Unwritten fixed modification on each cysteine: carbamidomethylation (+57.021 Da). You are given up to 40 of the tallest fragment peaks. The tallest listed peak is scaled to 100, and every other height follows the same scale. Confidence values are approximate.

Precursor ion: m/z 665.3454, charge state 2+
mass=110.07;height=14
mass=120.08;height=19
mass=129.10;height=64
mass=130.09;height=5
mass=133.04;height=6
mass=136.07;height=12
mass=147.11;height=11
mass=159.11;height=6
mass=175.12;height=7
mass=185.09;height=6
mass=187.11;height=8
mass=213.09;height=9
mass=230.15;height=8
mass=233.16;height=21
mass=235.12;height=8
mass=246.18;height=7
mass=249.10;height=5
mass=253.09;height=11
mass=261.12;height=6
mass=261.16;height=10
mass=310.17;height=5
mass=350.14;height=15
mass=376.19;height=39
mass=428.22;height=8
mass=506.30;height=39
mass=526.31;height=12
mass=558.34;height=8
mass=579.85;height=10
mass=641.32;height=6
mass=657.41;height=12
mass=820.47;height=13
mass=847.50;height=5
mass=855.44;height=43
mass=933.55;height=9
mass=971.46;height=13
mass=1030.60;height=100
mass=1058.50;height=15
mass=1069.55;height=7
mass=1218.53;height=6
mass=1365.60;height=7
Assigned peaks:
- y1 +K, 147.11
- y2 +V, 246.18
- y4 +PY, 506.30
- y7 +PHD, 855.44
- y7++, 428.22
- b2 +LF, 261.16
- b3 +D, 376.19
- y1-H2O, 129.10
- y1-NH3, 130.09
- a2, 233.16
- internal PHD, 350.14
- imm(H), 110.07
- imm(F), 120.08
- imm(Y), 136.07
Assignment: LFDVPHDPYVK
How sure: very high, 99%
Molecular formula: C64H92N14O17
Stretches of unproven order: L1-F2, P5-D7, P8-Y9

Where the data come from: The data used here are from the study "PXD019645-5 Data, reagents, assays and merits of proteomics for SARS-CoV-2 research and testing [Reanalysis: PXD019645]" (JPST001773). The enzyme used for digestion was trypsin. The peptides were measured on Orbitrap Fusion Lumos.